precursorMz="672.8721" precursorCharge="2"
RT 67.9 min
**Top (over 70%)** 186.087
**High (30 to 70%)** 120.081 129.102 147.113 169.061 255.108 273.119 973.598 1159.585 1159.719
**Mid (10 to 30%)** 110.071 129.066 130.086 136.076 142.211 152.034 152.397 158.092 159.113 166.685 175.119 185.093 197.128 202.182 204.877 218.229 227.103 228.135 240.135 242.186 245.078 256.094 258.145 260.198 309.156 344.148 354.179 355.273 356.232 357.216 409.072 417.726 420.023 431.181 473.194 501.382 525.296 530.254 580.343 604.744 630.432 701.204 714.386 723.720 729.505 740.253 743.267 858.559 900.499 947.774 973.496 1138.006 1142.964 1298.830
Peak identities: 147.113 y1; 260.198 y2; 501.382 y4; 580.343 y10^2; 186.087 b2; 273.119 b3; 129.102 y1-H2O; 130.086 y1-NH3; 242.186 y2-H2O; 355.273 y3-H2O; 169.061 b2-NH3; 255.108 b3-H2O; 256.094 b3-NH3; 354.179 b4-H2O; 158.092 a2; 344.148 internal VDE; 357.216 internal VEK; 431.181 internal SVDE
Proposed peptide: GQSVDEVEKLIK
ID confidence: 90%
Modifications: none
Molecular formula: C58H101N15O21
Mass error: +0.0 ppm
Explained intensity: 42%
Bonds covered: 5 of 11
Protein match: Spectrin beta chain, non-erythrocytic 1 (SPTBN1, Q01082)
Position in protein: 2046-2057
Species: Homo sapiens
Residues whose order the peaks leave open: G1-Q2, V4-E8, K9-L10

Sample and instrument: The sample was obtained from Homo sapiens. Recorded for this sample: clinical group: histologically normal; time: adult; material: frontal cortex; extract: basic reversed-phase peptide fractionation; method: basic reversed-phase fractionation, LTQ Orbitrap Elite; fraction: 21. Peptide fragmentation: HCD.